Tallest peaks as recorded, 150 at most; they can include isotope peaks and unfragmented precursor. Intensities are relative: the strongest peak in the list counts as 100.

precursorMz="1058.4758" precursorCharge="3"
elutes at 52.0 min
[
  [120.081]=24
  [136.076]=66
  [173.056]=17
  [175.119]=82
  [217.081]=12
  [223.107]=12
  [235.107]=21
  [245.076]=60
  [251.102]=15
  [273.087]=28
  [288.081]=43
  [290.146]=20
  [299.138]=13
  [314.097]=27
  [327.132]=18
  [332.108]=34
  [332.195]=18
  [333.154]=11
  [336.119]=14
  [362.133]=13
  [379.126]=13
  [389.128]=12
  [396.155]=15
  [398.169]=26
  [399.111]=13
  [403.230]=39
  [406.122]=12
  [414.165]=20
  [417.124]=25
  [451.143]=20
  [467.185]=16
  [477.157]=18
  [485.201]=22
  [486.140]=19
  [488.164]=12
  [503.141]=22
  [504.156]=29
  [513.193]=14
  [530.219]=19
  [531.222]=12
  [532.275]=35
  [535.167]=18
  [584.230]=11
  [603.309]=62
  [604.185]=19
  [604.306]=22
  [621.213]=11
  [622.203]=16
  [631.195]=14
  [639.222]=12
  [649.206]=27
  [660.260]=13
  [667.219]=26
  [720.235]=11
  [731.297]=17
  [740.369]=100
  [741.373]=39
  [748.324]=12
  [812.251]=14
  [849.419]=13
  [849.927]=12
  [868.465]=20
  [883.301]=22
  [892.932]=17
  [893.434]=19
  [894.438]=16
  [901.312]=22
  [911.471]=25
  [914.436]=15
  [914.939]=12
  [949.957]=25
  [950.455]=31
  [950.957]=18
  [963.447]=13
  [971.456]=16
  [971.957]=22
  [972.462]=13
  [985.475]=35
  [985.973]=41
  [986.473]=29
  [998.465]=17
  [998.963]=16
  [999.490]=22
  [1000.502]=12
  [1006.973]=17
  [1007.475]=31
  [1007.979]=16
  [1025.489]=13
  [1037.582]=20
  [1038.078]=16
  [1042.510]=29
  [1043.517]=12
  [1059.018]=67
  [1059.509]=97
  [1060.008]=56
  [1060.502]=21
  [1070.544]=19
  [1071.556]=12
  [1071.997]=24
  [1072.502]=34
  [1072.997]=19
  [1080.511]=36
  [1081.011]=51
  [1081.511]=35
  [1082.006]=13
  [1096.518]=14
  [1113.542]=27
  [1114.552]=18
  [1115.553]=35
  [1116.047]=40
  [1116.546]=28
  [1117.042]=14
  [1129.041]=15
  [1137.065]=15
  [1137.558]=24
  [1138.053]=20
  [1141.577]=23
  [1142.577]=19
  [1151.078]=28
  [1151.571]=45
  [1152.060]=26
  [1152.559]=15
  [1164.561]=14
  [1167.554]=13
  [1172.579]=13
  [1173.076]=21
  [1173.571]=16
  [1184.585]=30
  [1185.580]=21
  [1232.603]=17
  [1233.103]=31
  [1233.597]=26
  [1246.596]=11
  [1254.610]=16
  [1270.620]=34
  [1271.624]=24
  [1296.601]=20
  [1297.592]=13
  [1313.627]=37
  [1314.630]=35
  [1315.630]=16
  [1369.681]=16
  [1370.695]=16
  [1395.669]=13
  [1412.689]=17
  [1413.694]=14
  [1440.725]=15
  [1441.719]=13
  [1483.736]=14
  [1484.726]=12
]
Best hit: GDDESYYAIFANSGAEAVEAAMK[Carbamyl]HAELDR
P(correct): 90%
Other contenders: none found
Formula: C135H201N37O50S | Error: +0.4 ppm | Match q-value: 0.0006 | Protein match: Diaminobutyrate-pyruvate aminotransferase (SCO6279, Q93S10) | Position in protein: 108-136 | Species: Streptomyces coelicolor | Order not shown by the fragments: G1-D2, S13-E16
Assignments: 120.081 imm. F, 136.076 imm. Y, 173.056 b2+, 175.119 y1+, 217.081 int. ES, 223.107 int. SY-CO, 235.107 int. YA, 245.076 int. DE, 251.102 int. SY, 288.081 b3+, 290.146 y2+, 299.138 int. YY-CO, 314.097 int. DES-H2O, 327.132 int. YY, 332.108 int. DES, 332.195 int. AIF, 333.154 int. FAN, 389.128 a4+, 396.155 int. SYY-H2O, 398.169 int. YYA, 399.111 b4-H2O+, 403.230 y3+, 414.165 int. SYY, 417.124 b4+, 485.201 int. SYYA, 504.156 b5+, 532.275 y4+, 603.309 y5+, 639.222 a6+, 649.206 b6-H2O+, 667.219 b6+, 740.369 y6+, 741.373 y6+ 13C, 901.312 b8+, 911.471 y7+, 914.436 y17++, 914.939 y17++ 13C, 971.456 y18++, 971.957 y18++ 13C, 972.462 y18++ 13C2, 998.465 y19-NH3++, 998.963 y19-NH3++ 13C, 1006.973 y19++, 1007.475 y19++ 13C, 1007.979 y19++ 13C2, 1025.489 y8-NH3+, 1042.510 y8+, 1043.517 y8+ 13C, 1071.997 y20-NH3++, 1072.502 y20-NH3++ 13C, 1072.997 y20-NH3++ 13C2, 1080.511 y20++, 1081.011 y20++ 13C, 1081.511 y20++ 13C2, 1082.006 y20++ 13C3, 1096.518 y9-NH3+, 1113.542 y9+, 1114.552 y9+ 13C, 1167.554 y10-NH3+, 1172.579 y22++, 1173.076 y22++ 13C, 1173.571 y22++ 13C2, 1184.585 y10+, 1185.580 y10+ 13C, 1296.601 y11-NH3+, 1313.627 y11+, 1314.630 y11+ 13C, 1315.630 y11+ 13C2, 1395.669 y12-NH3+, 1412.689 y12+, 1413.694 y12+ 13C, 1483.736 y13+

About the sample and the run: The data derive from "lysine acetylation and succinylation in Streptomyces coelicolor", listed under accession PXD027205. Species sampled: Streptomyces coelicolor. Recorded for this sample: strain: M145; material: mycelium cells; medium: TSB with 50 mM glucose; time: log phase, 2 days. Peptides were produced with trypsin as the protease. Acquisition: HCD on Q Exactive HF-X.